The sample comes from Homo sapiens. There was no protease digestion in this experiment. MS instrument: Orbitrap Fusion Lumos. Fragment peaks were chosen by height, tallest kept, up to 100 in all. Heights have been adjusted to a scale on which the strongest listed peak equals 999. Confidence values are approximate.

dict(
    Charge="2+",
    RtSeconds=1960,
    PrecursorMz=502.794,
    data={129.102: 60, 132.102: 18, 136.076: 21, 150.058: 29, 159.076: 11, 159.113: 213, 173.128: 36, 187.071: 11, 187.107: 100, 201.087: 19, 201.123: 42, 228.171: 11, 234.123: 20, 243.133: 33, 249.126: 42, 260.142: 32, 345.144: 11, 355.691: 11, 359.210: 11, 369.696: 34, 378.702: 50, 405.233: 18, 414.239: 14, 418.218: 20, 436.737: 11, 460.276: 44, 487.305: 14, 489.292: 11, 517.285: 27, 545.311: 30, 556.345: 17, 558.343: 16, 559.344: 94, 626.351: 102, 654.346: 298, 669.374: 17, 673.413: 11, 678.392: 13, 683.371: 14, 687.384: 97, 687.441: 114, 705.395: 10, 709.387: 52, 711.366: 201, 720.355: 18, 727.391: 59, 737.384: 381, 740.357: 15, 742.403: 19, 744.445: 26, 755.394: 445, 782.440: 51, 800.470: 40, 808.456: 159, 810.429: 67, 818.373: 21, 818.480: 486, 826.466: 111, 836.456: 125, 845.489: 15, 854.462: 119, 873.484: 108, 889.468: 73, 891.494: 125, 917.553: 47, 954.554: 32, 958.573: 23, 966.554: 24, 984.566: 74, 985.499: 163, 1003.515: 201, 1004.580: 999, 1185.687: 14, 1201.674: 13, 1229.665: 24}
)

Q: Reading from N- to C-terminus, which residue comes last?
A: Leucine or isoleucine, symbol L/I.

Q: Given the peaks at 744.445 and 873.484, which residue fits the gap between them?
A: The two peaks differ by 129.039; this matches glutamate (E), residue mass 129.043.

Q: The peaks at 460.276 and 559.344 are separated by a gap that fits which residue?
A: They sit 99.068 apart, and that matches valine (V) (residue mass 99.068).

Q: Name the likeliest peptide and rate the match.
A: SVMKVKAEL (0.99)

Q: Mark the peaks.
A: y1+ = 132.102; y4+ = 460.276; y5+ = 559.344; y6+ = 687.441; y7+ = 818.480; y8+ = 917.553; b2+ = 187.107; b5+ = 545.311; b7+ = 744.445; b8+ = 873.484; y2-H2O+ = 243.133; y7-H2O+ = 800.470; a2+ = 159.113; a8+ = 845.489; p+ = 1004.580; internal VMK = 359.210; internal MKVK = 487.305
Further peaks fit a co-eluting peptide: NFRVHTVM (2+), giving y1+ = 150.058; y2+ = 249.126; b3+ = 418.218; b4+ = 517.285; b5+ = 654.346; y6+ = 742.403; b6+ = 755.394; b7+ = 854.462; y7+ = 889.468